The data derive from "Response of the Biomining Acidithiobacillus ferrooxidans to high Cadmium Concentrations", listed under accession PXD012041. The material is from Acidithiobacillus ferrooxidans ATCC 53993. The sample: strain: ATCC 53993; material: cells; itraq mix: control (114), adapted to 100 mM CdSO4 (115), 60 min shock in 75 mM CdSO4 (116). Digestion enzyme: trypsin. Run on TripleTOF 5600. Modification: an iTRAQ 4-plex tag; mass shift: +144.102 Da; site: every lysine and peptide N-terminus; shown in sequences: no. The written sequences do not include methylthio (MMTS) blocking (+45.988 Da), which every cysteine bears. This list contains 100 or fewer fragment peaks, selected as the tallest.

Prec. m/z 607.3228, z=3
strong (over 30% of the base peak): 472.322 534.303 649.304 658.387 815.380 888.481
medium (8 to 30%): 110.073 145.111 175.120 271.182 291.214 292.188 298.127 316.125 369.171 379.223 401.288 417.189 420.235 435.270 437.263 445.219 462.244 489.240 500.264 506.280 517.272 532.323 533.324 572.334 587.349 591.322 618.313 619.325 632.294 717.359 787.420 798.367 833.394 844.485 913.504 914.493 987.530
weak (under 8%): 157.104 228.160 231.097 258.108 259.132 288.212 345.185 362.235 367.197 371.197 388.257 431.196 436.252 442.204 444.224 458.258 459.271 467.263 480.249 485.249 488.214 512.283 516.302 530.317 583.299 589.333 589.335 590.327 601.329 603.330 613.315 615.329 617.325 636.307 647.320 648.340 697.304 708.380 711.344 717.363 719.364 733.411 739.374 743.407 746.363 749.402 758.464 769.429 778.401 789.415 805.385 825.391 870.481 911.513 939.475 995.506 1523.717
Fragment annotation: 175.120 [y1 +R], 401.288 [y3 +IL], 472.322 [y4 +A], 587.349 [y5 +D], 658.387 [y6 +A], 787.420 [y7 +E], 888.481 [y8 +T], 987.530 [y9 +V], 420.235 [b2 +FQ], 649.304 [b4 +ND], 746.363 [b5 +P], 833.394 [b6 +S], 769.429 [y7-H2O], 870.481 [y8-H2O], 815.380 [b6-H2O], 506.280 [a3], 258.108 [internal ADA], 145.111 [cleaved tag]
Leading candidate: FQNDPSVTEADAILR
Confidence: confident, 99%
Could also be: n/a
PTMs: only the fixed ones | Formula: C76[13C]3H126N21[15N]O27 | Theoretical neutral mass: 1818.9234 Da | Bond coverage: 11 of 14 | From protein: Glycolate oxidase iron-sulfur subunit (DN052_07870, A0A2W1K3K7) | Position in protein: 9-23 | Species: Acidithiobacillus ferrooxidans | Precursor neutral mass: 1818.947 Da | Order not shown by the fragments: F1-Q2, N3-D4